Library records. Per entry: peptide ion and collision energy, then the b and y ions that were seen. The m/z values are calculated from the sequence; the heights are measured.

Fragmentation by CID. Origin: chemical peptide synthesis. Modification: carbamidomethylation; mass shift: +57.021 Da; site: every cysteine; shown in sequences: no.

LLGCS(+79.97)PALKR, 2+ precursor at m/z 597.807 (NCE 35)
• 175.119:60 [y1]
• 227.175:170 [b2]
• 284.197:60 [b3]
• 292.698:100 [y5^2+]
• 303.214:110 [y2]
• 376.197:30 [y6^2+]
• 416.298:150 [y3]
• 444.228:70 [b4]
• 456.212:80 [y7^2+]
• 484.723:1000 [y8^2+]
• 487.335:30 [y4]
• 510.751:10 [b9^2+]
• 541.265:250 [y9^2+]
• 584.388:840 [y5]
• 611.226:20 [b5]
• 708.279:10 [b6]
• 751.386:110 [y6]
• 779.316:130 [b7]
• 892.400:40 [b8]
• 911.417:20 [y7]
• 968.438:250 [y8]
• 1020.495:110 [b9]

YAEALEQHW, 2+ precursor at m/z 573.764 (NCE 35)
• 205.097:80 [y1]
• 235.108:560 [b2]
• 342.156:180 [y2]
• 356.674:20 [y5^2+]
• 364.150:360 [b3]
• 435.187:450 [b4]
• 456.714:190 [y7^2+]
• 470.215:260 [y3]
• 471.719:290 [b8^2+]
• 492.233:20 [y8^2+]
• 548.271:590 [b5]
• 599.257:1000 [y4]
• 677.314:160 [b6]
• 712.341:800 [y5]
• 783.378:760 [y6]
• 805.373:100 [b7]
• 912.421:940 [y7]
• 942.432:190 [b8]
• 983.458:80 [y8]

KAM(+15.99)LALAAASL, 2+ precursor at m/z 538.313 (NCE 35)
• 219.134:210 [y2]
• 290.171:70 [y3]
• 347.175:10 [b3]
• 358.212:10 [b7^2+]
• 361.208:70 [y4]
• 393.731:70 [b8^2+]
• 429.249:410 [b9^2+]
• 432.245:160 [y5]
• 460.259:70 [b4]
• 472.765:1000 [b10^2+]
• 531.296:70 [b5]
• 545.329:30 [y6]
• 616.366:30 [y7]
• 644.380:230 [b6]
• 715.417:170 [b7]
• 729.451:30 [y8]
• 786.454:220 [b8]
• 857.491:570 [b9]
• 944.523:90 [b10]

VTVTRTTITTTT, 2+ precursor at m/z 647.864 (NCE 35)
• 221.113:85 [y2]
• 322.161:43 [y3]
• 423.209:298 [y4]
• 487.287:21 [b9^2+]
• 536.293:64 [y5]
• 537.811:43 [b10^2+]
• 547.806:43 [y10^2+]
• 557.341:85 [b5]
• 588.335:106 [b11^2+]
• 658.388:43 [b6]
• 759.436:106 [b7]
• 872.520:1000 [b8]
• 973.568:277 [b9]
• 995.537:43 [y9]
• 1074.615:213 [b10]
• 1094.605:21 [y10]

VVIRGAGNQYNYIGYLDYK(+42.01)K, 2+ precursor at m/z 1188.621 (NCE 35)
• 468.329:20 [b4]
• 480.282:350 [y3]
• 525.351:20 [b5]
• 529.791:10 [b10^2+]
• 586.812:10 [b11^2+]
• 595.309:200 [y4]
• 596.388:80 [b6]
• 653.409:40 [b7]
• 659.838:20 [y10^2+]
• 668.344:20 [b12^2+]
• 708.393:180 [y5]
• 724.886:20 [b13^2+]
• 741.369:10 [y11^2+]
• 767.452:100 [b8]
• 834.928:20 [b15^2+]
• 862.420:50 [y13^2+]
• 871.456:150 [y6]
• 890.931:30 [y14^2+]
• 895.511:150 [b9]
• 926.449:20 [y15^2+]
• 928.477:720 [y7]
• 948.984:30 [b17^2+]
• 954.960:10 [y16^2+]
• 1030.515:70 [b18^2+]
• 1033.010:50 [y17^2+]
• 1041.562:300 [y8]
• 1058.574:230 [b10]
• 1089.553:100 [y18^2+]
• 1115.568:60 [b19^2+]
• 1139.087:50 [y19^2+]
• 1172.617:270 [b11]
• 1204.625:90 [y9]
• 1318.668:180 [y10]
• 1335.680:380 [b12]
• 1448.765:1000 [b13]
• 1481.731:140 [y11]
• 1505.786:250 [b14]
• 1609.790:50 [y12]
• 1668.849:380 [b15]
• 1723.833:20 [y13]
• 1780.854:80 [y14]
• 1781.933:410 [b16]
• 1851.891:30 [y15]
• 1896.960:780 [b17]
• 1908.913:70 [y16]

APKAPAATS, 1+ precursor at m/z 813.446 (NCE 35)
• 278.135:40 [y3]
• 297.192:60 [b3]
• 349.172:10 [y4]
• 368.229:260 [b4]
• 446.225:700 [y5]
• 465.282:30 [b5]
• 517.262:350 [y6]
• 536.319:200 [b6]
• 607.356:630 [b7]
• 645.357:1000 [y7]
• 708.404:610 [b8]
• 742.409:80 [y8]

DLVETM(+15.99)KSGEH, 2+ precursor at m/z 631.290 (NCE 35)
• 229.118:432 [b2]
• 328.187:189 [b3]
• 342.141:135 [y3]
• 403.179:108 [y7^2+]
• 429.173:270 [y4]
• 457.229:108 [b4]
• 467.700:270 [y8^2+]
• 517.235:1000 [y9^2+]
• 557.268:243 [y5]
• 558.277:135 [b5]
• 573.777:541 [y10^2+]
• 704.303:270 [y6]
• 705.312:135 [b6]
• 805.351:729 [y7]
• 833.407:27 [b7]
• 920.439:81 [b8]
• 934.393:811 [y8]
• 977.461:27 [b9]
• 1033.462:189 [y9]
• 1106.503:487 [b10]

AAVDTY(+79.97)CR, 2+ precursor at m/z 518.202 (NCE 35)
• 242.150:160 [b3]
• 335.150:80 [y2]
• 340.117:10 [y4^2+]
• 357.177:110 [b4]
• 397.631:20 [y5^2+]
• 447.165:1000 [y6^2+]
• 458.225:80 [b5]
• 482.683:70 [y7^2+]
• 578.179:190 [y3]
• 679.227:250 [y4]
• 701.254:30 [b6]
• 794.254:860 [y5]
• 893.322:130 [y6]